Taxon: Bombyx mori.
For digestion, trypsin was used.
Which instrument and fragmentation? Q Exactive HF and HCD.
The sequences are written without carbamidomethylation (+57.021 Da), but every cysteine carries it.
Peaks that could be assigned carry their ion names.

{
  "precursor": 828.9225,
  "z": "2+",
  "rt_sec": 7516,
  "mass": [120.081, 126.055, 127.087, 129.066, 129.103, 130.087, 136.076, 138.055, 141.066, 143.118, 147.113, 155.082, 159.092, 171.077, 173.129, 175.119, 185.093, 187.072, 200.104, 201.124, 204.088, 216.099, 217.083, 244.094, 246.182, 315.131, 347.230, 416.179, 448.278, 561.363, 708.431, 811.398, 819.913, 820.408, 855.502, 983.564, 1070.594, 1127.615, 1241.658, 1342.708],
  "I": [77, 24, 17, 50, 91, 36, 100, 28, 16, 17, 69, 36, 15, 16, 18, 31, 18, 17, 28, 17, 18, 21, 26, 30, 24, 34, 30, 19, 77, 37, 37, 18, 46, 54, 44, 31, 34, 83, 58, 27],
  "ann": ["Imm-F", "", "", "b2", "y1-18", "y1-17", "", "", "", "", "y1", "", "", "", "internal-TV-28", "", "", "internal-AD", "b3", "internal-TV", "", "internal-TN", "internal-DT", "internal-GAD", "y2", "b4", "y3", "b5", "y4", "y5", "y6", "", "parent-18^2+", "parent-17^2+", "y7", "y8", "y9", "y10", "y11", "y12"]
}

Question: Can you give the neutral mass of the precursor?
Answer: By the relation M = (m/z − 1.00728) × 2, M is 1655.830 Da.

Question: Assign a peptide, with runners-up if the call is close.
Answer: AGADTNGSQFFITTVK
ID confidence: secure, 99%

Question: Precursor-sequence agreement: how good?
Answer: Against the calculated m/z of 828.9150, the error is +9.0 ppm.

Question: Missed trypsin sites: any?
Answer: Count: 0.

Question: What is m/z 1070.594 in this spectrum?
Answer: m/z 1070.594 is identified as y9, representing the last 9 residues (SQFFITTVK), charge 1+.